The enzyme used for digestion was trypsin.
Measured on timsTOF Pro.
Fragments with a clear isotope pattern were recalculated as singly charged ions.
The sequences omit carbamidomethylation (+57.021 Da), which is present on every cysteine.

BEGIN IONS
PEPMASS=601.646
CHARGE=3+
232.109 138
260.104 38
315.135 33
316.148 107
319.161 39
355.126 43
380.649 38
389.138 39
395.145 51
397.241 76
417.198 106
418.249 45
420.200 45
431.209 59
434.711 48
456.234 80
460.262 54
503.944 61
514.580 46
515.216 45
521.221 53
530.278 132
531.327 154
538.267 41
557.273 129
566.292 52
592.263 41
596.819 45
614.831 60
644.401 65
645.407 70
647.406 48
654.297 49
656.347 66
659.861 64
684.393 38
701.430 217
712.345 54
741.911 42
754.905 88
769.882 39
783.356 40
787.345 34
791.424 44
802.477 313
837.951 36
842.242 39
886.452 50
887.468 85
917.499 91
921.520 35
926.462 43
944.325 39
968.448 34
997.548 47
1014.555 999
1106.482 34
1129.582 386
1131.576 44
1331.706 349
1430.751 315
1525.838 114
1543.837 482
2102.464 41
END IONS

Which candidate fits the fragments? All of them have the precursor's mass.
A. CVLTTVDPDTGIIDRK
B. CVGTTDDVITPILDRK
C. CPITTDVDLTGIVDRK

Candidate A. For the b and y ions, the match counts are 12 for A, 5 for B and 2 for C.

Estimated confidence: confident, 99%
Labelled peaks: [(1014.555, "y9"), (1543.837, "y14"), (1129.582, "y10"), (1430.751, "y13"), (802.477, "y7"), (701.430, "y6"), (531.327, "y4"), (232.109, "a2"), (557.273, "b5-H2O"), (1525.838, "y14-H2O"), (316.148, "TVD internal"), (417.198, "TTVD internal"), (917.499, "y8"), (456.234, "b4-H2O"), (656.347, "b6-H2O"), (644.401, "y5"), (614.831, "y11 2+"), (997.548, "y9-NH3"), (418.249, "y3"), (260.104, "b2"), (684.393, "y6-NH3")]